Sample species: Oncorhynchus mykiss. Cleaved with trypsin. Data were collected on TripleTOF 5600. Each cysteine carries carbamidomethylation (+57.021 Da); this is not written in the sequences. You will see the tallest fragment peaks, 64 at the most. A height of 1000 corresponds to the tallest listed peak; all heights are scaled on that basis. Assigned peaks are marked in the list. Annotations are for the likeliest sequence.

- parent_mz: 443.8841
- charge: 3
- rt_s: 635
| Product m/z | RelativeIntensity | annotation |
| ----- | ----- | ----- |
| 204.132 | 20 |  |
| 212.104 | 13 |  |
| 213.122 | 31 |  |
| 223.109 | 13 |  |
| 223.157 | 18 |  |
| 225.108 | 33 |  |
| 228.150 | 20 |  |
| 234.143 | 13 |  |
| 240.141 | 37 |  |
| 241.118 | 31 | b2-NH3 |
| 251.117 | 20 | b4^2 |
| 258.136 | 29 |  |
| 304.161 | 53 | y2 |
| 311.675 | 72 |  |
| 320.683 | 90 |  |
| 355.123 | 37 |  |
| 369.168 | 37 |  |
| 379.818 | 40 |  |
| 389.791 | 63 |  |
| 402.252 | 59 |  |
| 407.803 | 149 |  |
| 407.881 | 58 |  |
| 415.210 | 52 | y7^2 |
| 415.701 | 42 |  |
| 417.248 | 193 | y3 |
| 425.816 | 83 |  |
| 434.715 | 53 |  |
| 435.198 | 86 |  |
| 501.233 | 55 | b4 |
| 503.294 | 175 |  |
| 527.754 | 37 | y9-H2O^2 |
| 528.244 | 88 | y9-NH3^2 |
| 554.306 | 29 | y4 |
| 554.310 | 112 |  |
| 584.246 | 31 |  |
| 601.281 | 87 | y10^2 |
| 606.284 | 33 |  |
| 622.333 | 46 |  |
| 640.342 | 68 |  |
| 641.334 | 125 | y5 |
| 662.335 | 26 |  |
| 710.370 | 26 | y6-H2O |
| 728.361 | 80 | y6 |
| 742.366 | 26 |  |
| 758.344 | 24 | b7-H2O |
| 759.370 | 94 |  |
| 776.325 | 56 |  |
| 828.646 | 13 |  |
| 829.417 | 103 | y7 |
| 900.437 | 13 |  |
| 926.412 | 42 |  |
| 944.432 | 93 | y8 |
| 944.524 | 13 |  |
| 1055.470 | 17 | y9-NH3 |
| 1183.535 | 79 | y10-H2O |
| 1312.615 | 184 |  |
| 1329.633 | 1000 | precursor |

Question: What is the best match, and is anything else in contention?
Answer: KEQDTSSHLER - 99%